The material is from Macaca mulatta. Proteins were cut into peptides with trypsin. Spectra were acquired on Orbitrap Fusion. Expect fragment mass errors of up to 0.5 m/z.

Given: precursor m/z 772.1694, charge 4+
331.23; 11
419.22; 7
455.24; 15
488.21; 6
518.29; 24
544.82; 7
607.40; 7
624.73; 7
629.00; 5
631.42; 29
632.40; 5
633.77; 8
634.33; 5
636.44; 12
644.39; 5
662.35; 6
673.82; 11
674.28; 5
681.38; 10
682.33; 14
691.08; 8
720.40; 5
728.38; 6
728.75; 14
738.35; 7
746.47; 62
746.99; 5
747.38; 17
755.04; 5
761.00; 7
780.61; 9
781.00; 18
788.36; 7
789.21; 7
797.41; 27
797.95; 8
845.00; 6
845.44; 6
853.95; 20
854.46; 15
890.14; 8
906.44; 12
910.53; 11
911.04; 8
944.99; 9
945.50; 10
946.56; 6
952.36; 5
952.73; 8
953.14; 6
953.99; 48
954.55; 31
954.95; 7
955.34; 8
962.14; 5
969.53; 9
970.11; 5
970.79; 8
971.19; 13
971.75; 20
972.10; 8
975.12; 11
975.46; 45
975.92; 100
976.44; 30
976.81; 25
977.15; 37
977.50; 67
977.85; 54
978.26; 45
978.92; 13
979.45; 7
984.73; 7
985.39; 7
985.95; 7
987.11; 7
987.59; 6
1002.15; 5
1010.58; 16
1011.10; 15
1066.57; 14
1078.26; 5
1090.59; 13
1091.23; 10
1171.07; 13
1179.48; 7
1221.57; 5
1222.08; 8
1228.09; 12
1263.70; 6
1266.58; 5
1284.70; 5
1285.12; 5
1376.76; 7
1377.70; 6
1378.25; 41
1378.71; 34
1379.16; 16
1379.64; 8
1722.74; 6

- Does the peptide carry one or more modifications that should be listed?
  Yes. Modification entry: a TMTpro tag on the N-terminus, carbamidomethylation on C5, carbamidomethylation on C6 and a TMTpro tag on K16.

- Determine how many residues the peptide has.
  21 residues long.

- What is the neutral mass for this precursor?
  3084.648 Da, the result of (m/z minus 1.00728) times 4.

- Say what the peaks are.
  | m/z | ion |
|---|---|
| 746.47 | b4 |
| 953.99 | y14^2 |
| 1378.25 | b19^2 |
| 631.42 | b3 |
| 797.41 | y11^2 or b11^2 |
| 518.29 | b2 |
| 853.95 | y12^2 |
| 781.00 | y17^3 |
| 1010.58 | y15^2 |
| 682.33 | y9^2 |
| 1066.57 | b6 |
| 1171.07 | y17^2 |
| 1090.59 | y16^2 |
| 906.44 | b5 |
| 1228.09 | y18^2 |
| 636.44 | y14^3 |
| 331.23 | y2 |
| 910.53 | y13^2 |
| 1222.08 | b16^2 |
| 419.22 | b1 |
| 1179.48 | b7 |
| 728.38 | b4-H2O |
| 1722.74 | b12 |
| 1266.58 | b8 |
| 644.39 | y5 |
| 1284.70 | y19^2 |
| 632.40 | b3 iso1 |

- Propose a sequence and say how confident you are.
  [TMTpro]-NVLDC[Carbamidomethyl]C[Carbamidomethyl]ISLLTESSLK[TMTpro]PTDRR 0.99

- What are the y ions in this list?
  y2, y5, y9, y12, y13, y14, y15, y16, y17, y18 and y19.